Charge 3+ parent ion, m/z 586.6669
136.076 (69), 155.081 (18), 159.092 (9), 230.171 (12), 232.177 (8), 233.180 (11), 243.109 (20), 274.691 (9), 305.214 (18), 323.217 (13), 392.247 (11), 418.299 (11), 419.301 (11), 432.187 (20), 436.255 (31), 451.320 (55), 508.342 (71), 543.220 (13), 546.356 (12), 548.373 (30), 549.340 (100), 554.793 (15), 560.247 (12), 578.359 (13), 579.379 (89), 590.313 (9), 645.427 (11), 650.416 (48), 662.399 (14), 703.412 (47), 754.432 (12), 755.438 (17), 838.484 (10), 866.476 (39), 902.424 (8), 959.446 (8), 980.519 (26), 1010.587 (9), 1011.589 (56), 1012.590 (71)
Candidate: (tmtpro)-MLPGYNQAAGK(tmtpro)
Chance of being right: 99%
Lower-ranked matches: n/a
Modified residues: a TMTpro tag on the N-terminus and a TMTpro tag on K11
Calculated mass: 1756.9791 Da
Error: -0.1 ppm
Bond coverage: 9 of 10
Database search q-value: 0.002
Source protein: WD repeat-containing protein 7 (Wdr7, Q920I9)
Protein positions: 847-857
Protein's organism: Mus musculus
Termini: one end was not made by the enzyme
Fragment assignments: 451.320 -> y1+, 508.342 -> y2+, 579.379 -> y3+, 650.416 -> y4+, 436.255 -> b1+, 549.340 -> b2+, 703.412 -> b4+, 866.476 -> b5+, 980.519 -> b6+, 838.484 -> a5+, 155.081 -> internal-PG, 243.109 -> internal-NQ, 432.187 -> internal-PGYN, 560.247 -> internal-PGYNQ, 136.076 -> imm(Y), 305.214 -> intact tag

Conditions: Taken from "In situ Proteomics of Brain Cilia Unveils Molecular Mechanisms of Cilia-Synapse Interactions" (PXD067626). The sample analysed here came from Mus musculus. The digesting enzyme was trypsin. Tandem mass spectra were obtained by HCD.